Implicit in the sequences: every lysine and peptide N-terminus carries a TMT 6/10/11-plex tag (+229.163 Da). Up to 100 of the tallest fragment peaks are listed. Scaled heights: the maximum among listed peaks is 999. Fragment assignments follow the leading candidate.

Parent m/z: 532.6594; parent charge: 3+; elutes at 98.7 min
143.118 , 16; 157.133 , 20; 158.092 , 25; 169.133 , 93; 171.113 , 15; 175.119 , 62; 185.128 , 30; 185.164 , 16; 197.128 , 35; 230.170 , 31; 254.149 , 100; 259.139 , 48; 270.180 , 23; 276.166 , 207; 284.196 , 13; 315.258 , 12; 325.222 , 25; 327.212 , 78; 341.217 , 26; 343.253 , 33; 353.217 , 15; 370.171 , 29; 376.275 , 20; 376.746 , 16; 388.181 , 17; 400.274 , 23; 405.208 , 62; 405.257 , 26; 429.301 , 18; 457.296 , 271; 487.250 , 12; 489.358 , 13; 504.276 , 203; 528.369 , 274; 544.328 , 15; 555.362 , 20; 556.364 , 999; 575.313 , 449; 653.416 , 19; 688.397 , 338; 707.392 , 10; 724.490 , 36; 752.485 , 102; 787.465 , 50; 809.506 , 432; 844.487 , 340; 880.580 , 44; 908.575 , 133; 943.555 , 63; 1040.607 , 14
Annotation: y1 +R = 175.119, y2 +T = 276.166, y3 +E = 405.208, y4 +V = 504.276, y5 +A = 575.313, y6 +I = 688.397, y7 +V = 787.465, y8 +G = 844.487, y9 +V = 943.555, y10 +P = 1040.607, b1 +L = 343.253, b2 +G = 400.274, b3 +G = 457.296, b4 +V = 556.364, b5 +P = 653.416, b6 +V = 752.485, b7 +G = 809.506, b8 +V = 908.575, y1-NH3 = 158.092, y2-NH3 = 259.139, y3-NH3 = 388.181, y4-NH3 = 487.250, a1 = 315.258, a3 = 429.301, a4 = 528.369, a6 = 724.490, a8 = 880.580, internal-AV-CO = 143.118, internal-IA-CO = 157.133, internal-VP-CO = 169.133, internal-AV = 171.113, internal-IA = 185.128, internal-VP = 197.128, internal-GVP = 254.149, internal-GVI = 270.180, internal-VIA = 284.196, internal-GVIA = 341.217, internal-GVPV = 353.217, whole tag = 230.170
ID: LGGVPVGVIAVETR
Certainty: 99%
Calculated mass: 1594.9609 Da | Precursor error: -2.9 ppm | Cleavages seen: 13 of 13 | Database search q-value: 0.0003 | Source protein: Acetyl-CoA carboxylase, isoform A (Acc, A1Z784) | Position in protein: 2109-2122 | Protein's organism: Drosophila melanogaster | Order taken from the database: none

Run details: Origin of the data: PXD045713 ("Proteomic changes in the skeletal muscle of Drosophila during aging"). The specimen is from Drosophila melanogaster. Conditions of this sample: run type: fraction series; strain: w1118; material: thorax (skeletal muscle), male; mixed conditions: age 1 week and 8 weeks; fraction: 3. enzyme=trypsin. Instrument: Orbitrap Fusion, HCD.